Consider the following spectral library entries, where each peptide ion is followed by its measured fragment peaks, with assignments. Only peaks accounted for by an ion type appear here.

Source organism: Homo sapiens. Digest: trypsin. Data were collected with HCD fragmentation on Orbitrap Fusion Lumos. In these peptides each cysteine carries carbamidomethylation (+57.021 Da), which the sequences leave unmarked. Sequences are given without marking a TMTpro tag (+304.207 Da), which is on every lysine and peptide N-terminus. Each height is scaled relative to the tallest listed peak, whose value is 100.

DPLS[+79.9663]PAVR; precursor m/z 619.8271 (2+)
175.119/8[y1] 305.214/2[tag ion] 420.241/28[b1]
442.276/22[y4] 570.838/100[precursor-H3PO4++] 630.378/2[b3]
699.399/13[b4-H3PO4] 721.434/44[y7-H3PO4] 819.411/3[y7]
867.488/2[b6-H3PO4] 966.555/2[b7-H3PO4]
Conf.: 99%

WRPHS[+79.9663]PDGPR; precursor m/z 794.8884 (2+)
175.118/1[y1] 311.182/1[y3-H2O] 329.192/21[y3]
541.272/6[y5] 581.806/1[b7-H3PO4++] 647.394/3[b2]
745.899/100[precursor-H3PO4++] 844.404/3[y8-H3PO4] 881.505/1[b4]
950.526/9[b5-H3PO4] 1162.605/16[b7-H3PO4] 1260.583/2[b7]
Conf.: 99%

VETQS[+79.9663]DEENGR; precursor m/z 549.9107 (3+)
175.118/6[y1] 232.140/14[y2] 305.214/13[tag ion]
329.156/5[y3-NH3] 346.183/34[y3] 376.288/14[a1]
394.661/8[y7-H3PO4++] 404.282/91[b1] 457.214/9[y4-H2O]
475.225/45[y4] 505.330/8[a2] 533.325/100[b2]
586.257/20[y5-H2O] 604.268/40[y5] 616.362/23[b3-H2O]
634.373/33[b3] 719.294/27[y6] 762.430/9[b4]
788.315/45[y7-H3PO4] 886.292/8[y7] 916.374/13[y8-H3PO4]
Conf.: 99%